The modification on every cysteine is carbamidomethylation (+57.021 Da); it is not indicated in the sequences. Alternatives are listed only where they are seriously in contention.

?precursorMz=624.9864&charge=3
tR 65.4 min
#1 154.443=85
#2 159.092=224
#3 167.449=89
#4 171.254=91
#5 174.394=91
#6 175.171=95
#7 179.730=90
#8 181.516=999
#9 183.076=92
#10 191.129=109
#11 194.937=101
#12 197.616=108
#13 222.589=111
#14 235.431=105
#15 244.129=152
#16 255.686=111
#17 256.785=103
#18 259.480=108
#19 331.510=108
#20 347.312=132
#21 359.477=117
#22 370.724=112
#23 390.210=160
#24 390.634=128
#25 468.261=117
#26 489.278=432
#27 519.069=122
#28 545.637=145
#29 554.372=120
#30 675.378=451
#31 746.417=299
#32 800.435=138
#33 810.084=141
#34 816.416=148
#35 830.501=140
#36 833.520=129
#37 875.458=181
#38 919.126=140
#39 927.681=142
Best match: AATPESLAAWEASVVSQR (90%)
Precursor error: -0.2 ppm; Intensity explained: 29%; Cleavages seen: 6 of 17; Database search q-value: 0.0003; Taxon: Chlamydomonas reinhardtii; Precursor neutral mass: 1871.937 Da; Order not shown by the fragments: A1-T3, P4-W10, S13-V14, S16-R18
Identified fragments: Imm-W at 159.09, b3 at 244.13, y3 at 390.21, y4 at 489.28, y6 at 675.38, y7 at 746.42, y8 at 875.46

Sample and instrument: Sample source (organism): Chlamydomonas reinhardtii. Experimental condition: strain: CC-4422 (dhc1b-3, mt+); genotype: dhc1b-3 temperature-sensitive dynein-2 heavy chain mutant; material: cilia; treatment: 34 °C for 10 hours, in situ DSSO cross-linking; medium: Tris-acetate-phosphate (TAP); extract: DSSO cross-linked peptides, size exclusion chromatography fraction; fraction: SEC C4. Peptides were produced with trypsin as the protease. Instrument of acquisition: Orbitrap Eclipse.